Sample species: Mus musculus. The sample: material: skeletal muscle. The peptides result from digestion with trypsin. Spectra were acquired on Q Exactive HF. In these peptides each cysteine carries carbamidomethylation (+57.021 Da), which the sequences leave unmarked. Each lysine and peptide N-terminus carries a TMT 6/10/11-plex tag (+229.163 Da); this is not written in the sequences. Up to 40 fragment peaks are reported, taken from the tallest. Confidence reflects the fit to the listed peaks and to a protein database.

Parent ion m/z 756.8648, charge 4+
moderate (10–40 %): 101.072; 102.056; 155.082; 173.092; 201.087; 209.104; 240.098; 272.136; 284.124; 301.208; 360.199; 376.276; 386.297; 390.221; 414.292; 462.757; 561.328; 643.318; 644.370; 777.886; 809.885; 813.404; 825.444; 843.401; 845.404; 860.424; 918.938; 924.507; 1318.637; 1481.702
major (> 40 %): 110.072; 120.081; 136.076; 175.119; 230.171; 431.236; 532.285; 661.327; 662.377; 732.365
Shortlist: {"AIM[Oxidation]TYVSCFYHAFAGAEQAETAANR": "99%"}
Formula: C130[13C]4H199N34[15N]O41S2; Monoisotopic mass: 3023.4109 Da; Mass error: +6.4 ppm; Share of listed intensity explained: 90%; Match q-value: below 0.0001; Order not fixed by the main ion series: S7-F9, A14-E17, A23-N24
Labelled peaks:
immonium Y 136.076
immonium H 110.072
y5 532.285
y7 732.365
y6 661.327
y4 431.236
tag ion 230.171
b4 662.377
immonium F 120.081
y1 175.119
b2 414.292
y3 360.199
immonium E 102.056
b5 825.444
immonium Q 101.072
b12(2+) 845.404
b11(2+) 809.885
b3 561.328
b1 301.208
y2-NH3 272.136
b10 1481.702
y6-H2O 643.318
b4-H2O 644.370
int TA 173.092
int AE 201.087
b6 924.507
a2 386.297
y8 860.424
y8-NH3 843.401
int HA 209.104
int TA-H2O 155.082
b13(2+) 918.938
b9 1318.637